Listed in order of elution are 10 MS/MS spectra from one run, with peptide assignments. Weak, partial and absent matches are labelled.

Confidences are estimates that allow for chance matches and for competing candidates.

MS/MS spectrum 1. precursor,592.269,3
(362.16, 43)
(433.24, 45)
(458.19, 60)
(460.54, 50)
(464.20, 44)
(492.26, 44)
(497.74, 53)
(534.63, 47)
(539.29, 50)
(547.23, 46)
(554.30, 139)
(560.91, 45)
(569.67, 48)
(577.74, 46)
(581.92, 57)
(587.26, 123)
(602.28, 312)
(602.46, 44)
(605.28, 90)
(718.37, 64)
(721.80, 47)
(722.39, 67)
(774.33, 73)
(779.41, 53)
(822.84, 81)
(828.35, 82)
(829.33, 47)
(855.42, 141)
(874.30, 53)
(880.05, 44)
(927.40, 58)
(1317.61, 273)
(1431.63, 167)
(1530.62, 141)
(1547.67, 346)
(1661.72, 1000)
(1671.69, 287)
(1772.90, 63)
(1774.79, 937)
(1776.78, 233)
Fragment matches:
- 458.19: b(4)
- 602.28: y(9)++
- 605.28: y(4)
- 718.37: y(5)
- 774.33: y(12)++
- 822.84: y(13)-NH3++
- 855.42: y(6)
- 1317.61: y(10)
- 1530.62: y(12)-NH3
- 1547.67: y(12)
- 1661.72: y(13)
- 1774.79: p
Best candidate: INDDNPNHHLW(ox)NNR (confidence 70%); else none of these (confidence 30%)

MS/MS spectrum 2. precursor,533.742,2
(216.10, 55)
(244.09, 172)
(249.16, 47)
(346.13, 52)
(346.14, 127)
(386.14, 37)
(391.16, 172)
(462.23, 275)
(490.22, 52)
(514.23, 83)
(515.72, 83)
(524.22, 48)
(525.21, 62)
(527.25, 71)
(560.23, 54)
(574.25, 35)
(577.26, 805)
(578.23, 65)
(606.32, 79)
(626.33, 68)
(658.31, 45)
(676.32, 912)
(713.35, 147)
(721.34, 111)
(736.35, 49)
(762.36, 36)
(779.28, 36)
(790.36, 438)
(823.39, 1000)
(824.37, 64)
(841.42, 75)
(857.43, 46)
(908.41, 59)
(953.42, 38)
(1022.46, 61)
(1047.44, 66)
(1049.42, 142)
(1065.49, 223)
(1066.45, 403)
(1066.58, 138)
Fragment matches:
- 216.10: a(2)
- 244.09: b(2)
- 346.13: int DTE
- 391.16: b(3)
- 462.23: y(4)
- 490.22: b(4)
- 560.23: y(5)-NH3
- 577.26: y(5)
- 658.31: y(6)-H2O
- 676.32: y(6)
- 823.39: y(7)
Best candidate: N(deam)QFVDTEGR (confidence 85%); else NQ(deam)FVDTEGR (confidence 15%)

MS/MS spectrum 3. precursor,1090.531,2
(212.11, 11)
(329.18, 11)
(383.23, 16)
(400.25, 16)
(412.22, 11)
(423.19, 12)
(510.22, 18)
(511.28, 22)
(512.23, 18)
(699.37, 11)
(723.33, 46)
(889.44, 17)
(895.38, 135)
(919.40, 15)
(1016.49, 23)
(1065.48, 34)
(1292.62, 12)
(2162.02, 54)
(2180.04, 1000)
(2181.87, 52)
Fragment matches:
- 329.18: b(4)
- 423.19: y(3)
- 510.22: y(4)
- 511.28: b(6)-H2O
- 699.37: b(8)-H2O
- 723.33: y(6)
- 895.38: y(8)
- 1016.49: b(11)
- 1065.48: y(10)
- 1292.62: y(12)
- 2180.04: p
Best candidate: VGATVTSTNGQVGIGDNVSM(ox)EK (confidence 90%)

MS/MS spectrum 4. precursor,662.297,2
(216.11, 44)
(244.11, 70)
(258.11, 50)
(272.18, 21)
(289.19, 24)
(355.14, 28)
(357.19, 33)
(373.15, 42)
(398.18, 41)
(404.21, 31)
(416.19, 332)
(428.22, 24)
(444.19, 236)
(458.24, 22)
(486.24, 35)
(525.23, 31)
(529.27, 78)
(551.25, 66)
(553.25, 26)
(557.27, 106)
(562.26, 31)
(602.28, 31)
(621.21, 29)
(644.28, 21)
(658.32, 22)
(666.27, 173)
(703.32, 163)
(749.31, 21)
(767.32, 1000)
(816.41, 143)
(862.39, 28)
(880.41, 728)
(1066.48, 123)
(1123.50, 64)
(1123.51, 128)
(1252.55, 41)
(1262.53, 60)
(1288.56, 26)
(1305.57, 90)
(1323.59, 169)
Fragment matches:
- 216.11: int GW-CO
- 244.11: int GW
- 258.11: b(3)
- 289.19: y(3)
- 355.14: int EGW-H2O
- 357.19: int GWI
- 373.15: int EGW
- 404.21: y(4)
- 416.19: a(4)
- 444.19: b(4)
- 458.24: int GWIT
- 525.23: y(9)-NH3++
- 529.27: a(5)
- 551.25: y(5)
- 553.25: y(10)-H2O++
- 557.27: b(5)
- 562.26: y(10)++
- 602.28: y(6)-CH4SO
- 658.32: b(6)
- 666.27: y(6)
- 703.32: y(7)-CH4SO
- 749.31: y(7)-H2O
- 767.32: y(7)
- 816.41: y(8)-CH4SO
- 862.39: y(8)-H2O
- 880.41: y(8)
- 1066.48: y(9)
- 1123.51: y(10)
- 1252.55: y(11)
- 1323.59: p
Best candidate: AEGWITDM(ox)DAAK (confidence 99%)

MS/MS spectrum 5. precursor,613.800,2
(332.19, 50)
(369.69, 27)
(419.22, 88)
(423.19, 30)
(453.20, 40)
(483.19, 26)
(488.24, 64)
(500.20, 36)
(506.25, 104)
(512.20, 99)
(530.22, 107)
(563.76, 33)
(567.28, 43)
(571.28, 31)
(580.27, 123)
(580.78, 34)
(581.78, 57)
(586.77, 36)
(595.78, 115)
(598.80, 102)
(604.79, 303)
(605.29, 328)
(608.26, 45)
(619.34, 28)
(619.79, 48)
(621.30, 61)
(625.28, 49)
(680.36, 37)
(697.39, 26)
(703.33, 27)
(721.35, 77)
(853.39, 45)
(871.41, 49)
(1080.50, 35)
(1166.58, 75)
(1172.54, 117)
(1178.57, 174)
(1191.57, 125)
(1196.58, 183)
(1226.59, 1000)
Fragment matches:
- 332.19: y(3)
- 419.22: y(4)
- 488.24: y(5)-H2O
- 506.25: y(5)
- 604.79: p-H2O++
- 605.29: p-NH3++
- 608.26: b(5)
- 619.34: y(6)
- 703.33: b(6)-H2O
- 721.35: b(6)
- 853.39: y(8)-H2O
- 871.41: y(8)
- 1080.50: b(10)
- 1226.59: p
Best candidate: QNIDLISSANK plus an aluminium ion in place of three protons (+23.958 Da), site not determined (confidence 90%)

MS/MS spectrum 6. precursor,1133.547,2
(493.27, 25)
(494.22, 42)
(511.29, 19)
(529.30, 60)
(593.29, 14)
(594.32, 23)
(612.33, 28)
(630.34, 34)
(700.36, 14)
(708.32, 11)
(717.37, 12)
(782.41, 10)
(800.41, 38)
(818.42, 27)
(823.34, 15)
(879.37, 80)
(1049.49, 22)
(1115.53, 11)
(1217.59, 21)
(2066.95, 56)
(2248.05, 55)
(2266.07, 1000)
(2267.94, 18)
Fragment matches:
- 494.22: y(4)
- 511.29: b(6)-H2O
- 529.30: b(6)
- 593.29: y(5)
- 612.33: b(7)-H2O
- 630.34: b(7)
- 717.37: b(8)
- 800.41: b(9)-H2O
- 818.42: b(9)
- 1049.49: y(10)
- 1217.59: b(13)
- 2266.07: p
Best candidate: TVGATVTSTN(deam)GQVGIGDNVSMEK (confidence 85%); else none of these (confidence 15%)

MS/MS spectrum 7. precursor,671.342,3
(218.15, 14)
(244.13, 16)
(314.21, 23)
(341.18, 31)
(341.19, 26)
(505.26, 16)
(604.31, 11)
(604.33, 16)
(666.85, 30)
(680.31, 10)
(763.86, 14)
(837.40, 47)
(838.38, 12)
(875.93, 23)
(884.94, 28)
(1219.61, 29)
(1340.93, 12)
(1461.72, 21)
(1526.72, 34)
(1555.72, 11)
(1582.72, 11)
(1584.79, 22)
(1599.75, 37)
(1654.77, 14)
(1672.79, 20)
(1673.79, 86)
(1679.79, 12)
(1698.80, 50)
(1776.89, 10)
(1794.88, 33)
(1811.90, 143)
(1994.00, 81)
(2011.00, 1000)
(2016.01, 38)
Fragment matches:
- 218.15: y(2)
- 244.13: y(5)-H2O++
- 314.21: b(3)
- 505.26: y(5)
- 604.33: y(6)
- 666.85: y(13)++
- 680.31: b(6)
- 1219.61: y(12)
- 1582.72: y(15)-NH3
- 1599.75: y(15)
- 1698.80: y(16)
- 1776.89: b(17)-H2O
- 1794.88: b(17)
- 1811.90: y(17)
Best candidate: SIIVDQLGVESDKVTADAK with an aluminium ion in place of three protons (+23.958 Da) (unlocalised) (confidence 40%); else none of these (confidence 60%)

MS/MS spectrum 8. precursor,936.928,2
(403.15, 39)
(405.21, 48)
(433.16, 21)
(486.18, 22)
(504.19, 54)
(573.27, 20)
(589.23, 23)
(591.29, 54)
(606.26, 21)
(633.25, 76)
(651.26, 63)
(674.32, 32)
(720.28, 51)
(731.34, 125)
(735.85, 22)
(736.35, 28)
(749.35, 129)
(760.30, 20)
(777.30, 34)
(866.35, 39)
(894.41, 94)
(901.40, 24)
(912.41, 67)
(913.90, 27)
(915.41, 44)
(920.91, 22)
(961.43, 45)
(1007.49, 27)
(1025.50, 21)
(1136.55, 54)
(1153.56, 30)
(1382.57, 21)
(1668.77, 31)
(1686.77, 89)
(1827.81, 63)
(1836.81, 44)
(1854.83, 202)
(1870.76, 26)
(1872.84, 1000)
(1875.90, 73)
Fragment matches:
- 405.21: y(3)
- 486.18: b(5)-H2O
- 504.19: b(5)
- 573.27: y(4)-H2O
- 591.29: y(4)
- 633.25: b(6)-H2O
- 651.26: b(6)
- 674.32: y(5)-H2O
- 720.28: b(7)
- 731.34: y(6)-H2O
- 735.85: y(13)++
- 736.35: y(13)++ iso1
- 749.35: y(6)
- 777.30: b(8)
- 894.41: y(7)-H2O
- 901.40: y(16)++
- 912.41: y(7)
- 961.43: b(10)
- 1007.49: y(8)-H2O
- 1025.50: y(8)
- 1153.56: y(10)
- 1668.77: y(15)-H2O
- 1686.77: y(15)
- 1872.84: p
Best candidate: ADTDTFS(-h2o)GALYGTWTER (confidence 85%); else none of these (confidence 15%)

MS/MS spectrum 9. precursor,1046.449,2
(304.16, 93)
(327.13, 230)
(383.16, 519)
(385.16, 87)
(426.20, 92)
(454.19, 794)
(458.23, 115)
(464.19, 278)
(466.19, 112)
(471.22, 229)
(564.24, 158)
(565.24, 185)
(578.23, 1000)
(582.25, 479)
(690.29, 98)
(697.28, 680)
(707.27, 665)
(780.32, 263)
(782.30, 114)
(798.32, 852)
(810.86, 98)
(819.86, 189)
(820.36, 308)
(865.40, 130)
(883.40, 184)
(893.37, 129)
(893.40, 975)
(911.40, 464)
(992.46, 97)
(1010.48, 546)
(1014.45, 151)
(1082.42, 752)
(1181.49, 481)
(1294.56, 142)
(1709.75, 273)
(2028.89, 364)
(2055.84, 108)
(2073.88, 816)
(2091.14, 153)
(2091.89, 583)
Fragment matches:
- 304.16: y(2)
- 383.16: b(4)
- 426.20: a(5)
- 454.19: b(5)
- 464.19: y(3)
- 564.24: b(6)-H2O
- 578.23: y(4)
- 582.25: b(6)
- 697.28: b(7)
- 707.27: y(5)
- 780.32: b(8)-H2O
- 798.32: b(8)
- 810.86: y(13)-H2O++
- 819.86: y(13)++
- 820.36: y(6)
- 893.40: b(9)-H2O
- 911.40: b(9)
- 992.46: b(10)-H2O
- 1010.48: b(10)
- 1014.45: p-CH4SO++
- 1082.42: y(8)
- 1181.49: y(9)
- 1294.56: y(10)
- 1709.75: y(14)
- 2091.89: p
Best candidate: LN(-nh3)GDAQDTIVDM(ox)LENC(cam)ER (confidence 70%); else none of these (confidence 30%)

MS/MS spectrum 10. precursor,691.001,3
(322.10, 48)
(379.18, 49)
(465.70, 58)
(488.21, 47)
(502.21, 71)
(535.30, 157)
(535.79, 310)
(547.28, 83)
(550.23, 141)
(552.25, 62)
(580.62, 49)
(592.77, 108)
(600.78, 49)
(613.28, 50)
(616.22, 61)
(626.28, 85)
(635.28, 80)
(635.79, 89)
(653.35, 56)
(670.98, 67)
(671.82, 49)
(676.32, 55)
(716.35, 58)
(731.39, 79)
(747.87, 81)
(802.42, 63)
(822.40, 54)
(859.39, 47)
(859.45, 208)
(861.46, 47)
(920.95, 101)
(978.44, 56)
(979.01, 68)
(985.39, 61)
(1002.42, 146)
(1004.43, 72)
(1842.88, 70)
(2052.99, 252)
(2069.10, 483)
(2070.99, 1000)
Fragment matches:
- 535.30: y(11)++
- 716.35: y(15)-H2O++
- 731.39: y(7)
- 802.42: y(8)
- 859.45: y(9)
- 985.39: b(10)-NH3
- 1002.42: b(10)
- 2070.99: p
Best candidate: TQSAFSEGGLPIGAGLEDLGK and an aluminium ion in place of three protons (+23.958 Da), position not fixed by the fragments (confidence 40%); else none of these (confidence 60%)

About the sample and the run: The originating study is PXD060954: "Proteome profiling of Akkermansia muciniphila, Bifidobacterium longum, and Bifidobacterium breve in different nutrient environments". Source organism: Akkermansia muciniphila ATCC BAA-835. Sample details: strain: ATCC BAA-835; treatment: monoculture; medium: BHI base medium; material: cell pellet; time: 24 h. enzyme=trypsin. Source instrument: timsTOF Pro.